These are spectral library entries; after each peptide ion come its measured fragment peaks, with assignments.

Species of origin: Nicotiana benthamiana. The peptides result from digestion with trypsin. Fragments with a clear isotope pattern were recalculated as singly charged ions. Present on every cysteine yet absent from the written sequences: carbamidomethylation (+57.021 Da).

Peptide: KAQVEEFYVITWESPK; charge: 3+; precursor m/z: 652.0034
102.055 7 imm. E
110.071 3
120.081 45 imm. F
127.086 8
129.102 12 y1-H2O
130.065 3
130.086 3 y1-NH3
133.060 3
136.076 100 imm. Y
147.113 10 y1
155.081 4
159.091 14 imm. W
175.119 4
185.165 9 internal VI-CO
187.144 6 internal IT-CO
197.128 6 internal IT-H2O
213.160 4 internal VI
215.139 32 internal IT
226.155 4 y2-H2O
235.144 4
243.134 18
244.165 30 y2
259.092 4 internal EE
260.139 5 internal TW-CO
288.134 8 internal TW
316.129 3 internal WE
331.197 31 y3
338.207 5
372.173 5
390.198 12
403.162 3 internal WES
417.177 4 internal TWE
427.266 5 b4
442.229 6 y4-H2O
460.240 17 y4
503.282 7
556.309 6 b5
646.319 40 y5
685.351 30 b6
689.360 13
729.357 6 y6-H2O
747.366 89 y6
770.361 3
804.423 6 a7
814.405 6 b7-H2O
818.403 17
832.419 78 b7
842.441 6 y7-H2O
860.450 71 y7
929.435 4
941.509 3 y8-H2O
947.447 21
959.520 27 y8
967.488 8 a8
978.464 3 b8-NH3
995.482 72 b8
1028.444 3
1060.530 17
1066.556 3 a9
1094.550 40 b9
1122.581 5 y9
1148.625 17
1302.694 20
1308.684 3 b11
Probability correct: 0.99

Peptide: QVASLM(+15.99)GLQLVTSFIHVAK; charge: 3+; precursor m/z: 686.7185
101.071 8 a1
120.081 14 imm. F
129.102 5 y1-H2O
130.086 5 y1-NH3
133.043 23
136.076 4
147.113 15 y1
183.113 8
184.071 13
200.139 16 a2
218.150 3 y2
228.134 6 b2
230.059 18
242.149 7
258.054 13
260.197 6
275.081 92
299.171 6 b3
343.143 11
360.170 22
371.138 9
373.280 6
388.164 49
405.191 7
429.234 3
454.276 7 y4
488.307 5
499.196 7
516.223 8
556.219 6
575.339 26
599.340 7
669.302 6
678.370 9
688.424 24
703.343 8 b7
714.430 6 y6
727.396 5
799.412 5
801.503 10
816.429 6 b8
840.482 4
858.528 100
902.508 37 y8
926.476 9 b9-H2O
944.484 7 b9
968.575 7
969.560 37
986.586 69
999.462 4
1001.578 20 y9
1010.463 6
1039.558 9 b10-H2O
1099.670 44
1114.665 12 y10
1213.714 4
1224.685 15
1242.721 8 y11
1338.702 5
1356.717 17
1412.825 5 y13
1559.858 4 y14
1672.941 4 y15
1831.002 4 y17
Probability correct: 0.99

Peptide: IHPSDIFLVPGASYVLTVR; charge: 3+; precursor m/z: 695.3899
110.071 1 imm. H
120.081 7 imm. F
136.076 2 imm. Y
155.081 5 internal PG
175.119 2 y1
226.118 5 internal PGA
251.150 3 b2
295.139 1
300.119 1 internal PSD
310.176 1
313.150 2 internal PGAS
318.075 1
328.186 5
340.151 1
375.235 2 y3
413.203 2 internal PSDI
426.750 2
441.271 3
476.214 1 internal PGASY
488.318 4 y4
536.790 1
550.262 2 b5
560.272 3 internal PSDIF
575.283 1 internal PGASYV
587.386 6 y5
645.358 1
663.345 8 b6
673.355 5 internal PSDIFL
748.408 1
750.450 5 y6
772.424 2
782.418 2 a7
810.413 28 b7
837.481 9 y7
852.492 11
895.501 2 a8
908.517 6 y8
923.497 28 b8
951.561 4
958.543 2
959.545 3
965.540 14 y9
994.572 2 a9
1022.565 12 b9
1044.571 1
1044.583 2 y10-H2O
1062.593 100 y10
1161.662 3 y11
Probability correct: 0.99